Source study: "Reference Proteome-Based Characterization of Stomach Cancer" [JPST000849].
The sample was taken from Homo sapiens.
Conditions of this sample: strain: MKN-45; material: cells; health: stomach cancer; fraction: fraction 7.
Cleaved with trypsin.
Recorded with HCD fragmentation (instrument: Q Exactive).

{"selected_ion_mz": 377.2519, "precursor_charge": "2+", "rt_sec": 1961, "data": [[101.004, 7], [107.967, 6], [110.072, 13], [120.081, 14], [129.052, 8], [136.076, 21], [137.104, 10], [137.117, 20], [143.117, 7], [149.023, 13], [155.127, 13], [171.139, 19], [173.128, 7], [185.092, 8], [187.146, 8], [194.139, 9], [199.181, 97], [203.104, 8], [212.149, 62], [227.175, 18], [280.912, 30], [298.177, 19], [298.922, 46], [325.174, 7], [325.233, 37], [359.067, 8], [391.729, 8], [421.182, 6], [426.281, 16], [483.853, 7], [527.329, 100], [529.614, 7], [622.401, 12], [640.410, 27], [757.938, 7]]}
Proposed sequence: LLTTIGK[Label:13C(6)15N(2)] - confident
Molecular formula: C28[13C]6H64N6[15N]2O10 | Theoretical neutral mass: 752.4887 Da | Precursor mass error: +0.7 ppm | Intensity explained: 61% | Bond coverage: 6 of 6 | Precursor neutral mass: 752.489 Da
Peak identities: y1-H2O = 137.117, y1 = 155.127, int(TT-H2O) = 185.092, y2-H2O = 194.139, a2 = 199.181, int(TT) = 203.104, y2 = 212.149, b2 = 227.175, y3 = 325.233, y4 = 426.281, y5 = 527.329, y6-H2O = 622.401, y6 = 640.410